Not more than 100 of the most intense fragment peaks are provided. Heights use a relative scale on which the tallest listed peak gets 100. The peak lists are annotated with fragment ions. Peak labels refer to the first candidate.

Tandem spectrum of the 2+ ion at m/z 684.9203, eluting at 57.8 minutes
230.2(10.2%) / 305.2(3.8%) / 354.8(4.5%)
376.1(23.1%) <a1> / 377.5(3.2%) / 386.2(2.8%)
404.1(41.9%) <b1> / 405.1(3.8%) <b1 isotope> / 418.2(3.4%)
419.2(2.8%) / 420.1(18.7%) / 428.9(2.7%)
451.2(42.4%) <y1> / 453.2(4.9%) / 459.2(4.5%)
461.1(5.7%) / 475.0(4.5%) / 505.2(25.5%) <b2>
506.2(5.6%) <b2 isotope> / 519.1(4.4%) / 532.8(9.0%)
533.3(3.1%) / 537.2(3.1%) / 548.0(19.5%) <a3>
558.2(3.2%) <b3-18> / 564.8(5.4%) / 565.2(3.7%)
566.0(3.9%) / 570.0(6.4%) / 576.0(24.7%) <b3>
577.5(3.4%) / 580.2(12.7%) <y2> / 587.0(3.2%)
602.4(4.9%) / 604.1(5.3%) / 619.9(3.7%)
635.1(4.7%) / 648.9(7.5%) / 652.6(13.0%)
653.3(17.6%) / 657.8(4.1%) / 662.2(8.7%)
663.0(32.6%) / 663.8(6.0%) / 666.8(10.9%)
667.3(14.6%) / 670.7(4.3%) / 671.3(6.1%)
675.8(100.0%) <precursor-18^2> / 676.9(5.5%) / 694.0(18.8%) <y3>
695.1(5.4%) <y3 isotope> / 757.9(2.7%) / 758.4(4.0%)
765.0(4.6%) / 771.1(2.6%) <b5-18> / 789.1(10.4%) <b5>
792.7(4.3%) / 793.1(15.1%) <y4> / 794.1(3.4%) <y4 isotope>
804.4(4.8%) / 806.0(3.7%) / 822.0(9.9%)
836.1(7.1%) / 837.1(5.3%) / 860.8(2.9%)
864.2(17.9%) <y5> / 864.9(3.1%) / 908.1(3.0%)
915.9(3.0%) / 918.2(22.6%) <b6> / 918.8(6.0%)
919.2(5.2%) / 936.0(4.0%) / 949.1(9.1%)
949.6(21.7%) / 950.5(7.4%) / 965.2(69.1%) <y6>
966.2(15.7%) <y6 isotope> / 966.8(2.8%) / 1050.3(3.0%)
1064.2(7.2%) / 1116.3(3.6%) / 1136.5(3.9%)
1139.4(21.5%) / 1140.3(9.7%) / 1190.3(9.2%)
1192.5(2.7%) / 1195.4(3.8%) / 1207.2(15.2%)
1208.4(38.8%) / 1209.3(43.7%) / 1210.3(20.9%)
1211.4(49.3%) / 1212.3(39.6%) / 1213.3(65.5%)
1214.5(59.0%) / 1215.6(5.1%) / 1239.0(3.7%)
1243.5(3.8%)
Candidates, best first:
1. (+304.21)-VTAVNEK(+304.21) - 99%
Mods: a TMTpro tag on the N-terminus and a TMTpro tag on K7 | Chemical formula: C48[13C]14H107N11[15N]4O18 | Precursor mass error: -0.7 ppm | Share of listed intensity explained: 38% | Organism: Bacillus phage

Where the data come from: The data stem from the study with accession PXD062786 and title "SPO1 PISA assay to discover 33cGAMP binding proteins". The sample derives from Bacillus phage SPO1. Infected lysate plus ligand (200 µM) heated 48–58 °C; soluble fraction reduced, alkylated, precipitated, trypsin/LysC digested, TMTpro 16-plex labelled, pooled, high-pH fractionated (6); Orbitrap Eclipse with FAIMS, 180-min nanoLC, SPS-MS3 quantification. Recorded for this sample: material: phage-infected cell lysate; extract: soluble protein after heat treatment (PISA); multiplexed conditions: buffer control, 3′3′-cGAMP 200 µM, 3′3′-cGG 200 µM; heat gradient 48–58 °C. Enzyme: trypsin. The fragmentation method was CID, and the measurements were made on Orbitrap Eclipse. MS2 resolution: low (0.5 m/z tolerance).